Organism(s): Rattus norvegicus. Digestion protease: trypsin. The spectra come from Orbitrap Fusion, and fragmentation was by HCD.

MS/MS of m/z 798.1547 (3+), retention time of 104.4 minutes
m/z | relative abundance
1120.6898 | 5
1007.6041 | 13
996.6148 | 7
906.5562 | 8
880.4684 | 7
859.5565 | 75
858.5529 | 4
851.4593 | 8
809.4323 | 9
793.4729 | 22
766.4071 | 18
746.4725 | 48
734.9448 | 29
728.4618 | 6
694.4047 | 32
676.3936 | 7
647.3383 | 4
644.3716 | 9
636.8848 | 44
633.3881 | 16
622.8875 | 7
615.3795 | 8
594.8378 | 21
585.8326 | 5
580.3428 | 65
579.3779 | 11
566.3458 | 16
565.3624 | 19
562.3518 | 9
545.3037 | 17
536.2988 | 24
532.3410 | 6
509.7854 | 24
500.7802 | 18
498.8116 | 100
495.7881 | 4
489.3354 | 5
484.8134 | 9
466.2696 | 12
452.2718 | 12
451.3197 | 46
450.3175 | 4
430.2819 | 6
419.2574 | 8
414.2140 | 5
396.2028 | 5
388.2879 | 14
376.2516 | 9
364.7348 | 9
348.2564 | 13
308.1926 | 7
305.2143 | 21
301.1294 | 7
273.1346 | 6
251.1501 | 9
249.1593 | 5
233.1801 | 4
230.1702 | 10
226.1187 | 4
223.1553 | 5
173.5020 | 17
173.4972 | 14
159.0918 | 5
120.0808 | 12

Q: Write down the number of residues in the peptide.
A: Peptide length = 15 residues.

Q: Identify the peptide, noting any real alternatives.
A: [+304.2071]-NITLLHYLITIVENK[+304.2071]
Match confidence: 99%
Other possibilities: none close

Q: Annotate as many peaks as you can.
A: y1+ +K[+304.2071] (451.3197), y2+ +N (565.3624), y3+ +E (694.4047), y4+ +V (793.4729), y5+ +I (906.5562), y6+ +T (1007.6041), y7+ +I (1120.6898), b1+ +[+304.2071]-N (419.2574), b2+ +I (532.3410), b3+ +T (633.3881), b4+ +L (746.4725), b5+ +L (859.5565), b6+ +H (996.6148), b6++ (498.8116), b7++ +Y (580.3428), b8++ +L (636.8848), y3-H2O+ (676.3936), y6-NH3++ (495.7881), b3-H2O+ (615.3795), b4-H2O+ (728.4618), b10-H2O++ (734.9448), LH-CO internal (223.1553), LH internal (251.1501), HY-CO internal (273.1346), HY internal (301.1294), LHY internal (414.2140), whole tag (305.2143)

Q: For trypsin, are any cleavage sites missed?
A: None were missed.

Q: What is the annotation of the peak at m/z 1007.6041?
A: The peak at m/z 1007.6041 comes from y6+, that is, the last 6 residues (TIVENK), charge 1+.

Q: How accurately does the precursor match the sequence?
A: Expected m/z 798.1535; deviation +1.5 ppm.

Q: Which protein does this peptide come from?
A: Disheveled-associated activator of morphogenesis 1 (Daam1, A0A8I6GM04), residues 853 to 867.